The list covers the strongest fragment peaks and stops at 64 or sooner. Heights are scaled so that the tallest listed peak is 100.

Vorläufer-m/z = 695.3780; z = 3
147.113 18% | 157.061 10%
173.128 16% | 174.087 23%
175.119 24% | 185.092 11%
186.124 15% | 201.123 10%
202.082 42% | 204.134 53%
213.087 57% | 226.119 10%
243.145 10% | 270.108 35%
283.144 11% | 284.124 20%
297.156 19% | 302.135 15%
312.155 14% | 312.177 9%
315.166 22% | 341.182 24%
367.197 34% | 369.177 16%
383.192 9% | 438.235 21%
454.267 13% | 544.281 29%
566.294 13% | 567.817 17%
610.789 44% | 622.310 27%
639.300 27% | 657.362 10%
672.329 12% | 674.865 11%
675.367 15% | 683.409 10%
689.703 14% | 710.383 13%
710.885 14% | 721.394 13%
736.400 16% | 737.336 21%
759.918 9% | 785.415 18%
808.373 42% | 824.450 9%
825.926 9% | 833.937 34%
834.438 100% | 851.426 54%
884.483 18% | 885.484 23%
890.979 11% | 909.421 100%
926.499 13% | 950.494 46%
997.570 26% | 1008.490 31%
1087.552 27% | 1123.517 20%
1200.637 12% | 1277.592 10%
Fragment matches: 147.11: y1+ +K; 204.13: y2+ +G; 367.20: y3+ +Y; 438.24: y4+ +A; 566.29: y5+ +Q; 736.40: y7+ +AV; 851.43: y8+ +D; 950.49: y9+ +V; 1087.55: y10+ +H; 544.28: y10++; 1200.64: y11+ +L; 885.48: y16++; 657.36: y18+++ +SI; 202.08: b2+ +NS; 315.17: b3+ +I; 672.33: b6+ +NKD; 785.42: b7+ +I; 884.48: b8+ +V; 997.57: b9+ +L; 567.82: b10++ +H; 674.87: b12++ +VD; 710.38: b13++ +A; 759.92: b14++ +V; 186.12: y2-H2O+; 297.16: b3-H2O+; 174.09: a2+; 689.70: parent-NH3+++; 675.37: b12++ isotope; 710.89: b13++ isotope
Suggested sequence: NSINKDIVLHVDAVQAYGK
ID confidence: 0.99
Mods: none; Formula: C92H150N26O29; Mass error: +2.9 ppm; Intensity explained: 44%; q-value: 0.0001; Protein match: cysteine desulfurase (Cthe_1064, A3DEB7); Organism: Acetivibrio thermocellus

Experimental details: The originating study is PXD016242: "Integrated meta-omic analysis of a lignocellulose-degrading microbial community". Recorded for this sample: organism: SEM1b microbial consortium (Ruminiclostridium thermocellum, Coprothermobacter proteolyticus, Methanothermobacter thermautotrophicus and others); material: cells from culture; medium: spruce cellulose medium; time: 23 h. Digestion protease: trypsin. The mass spectrometer used was Q Exactive, with HCD as the fragmentation method.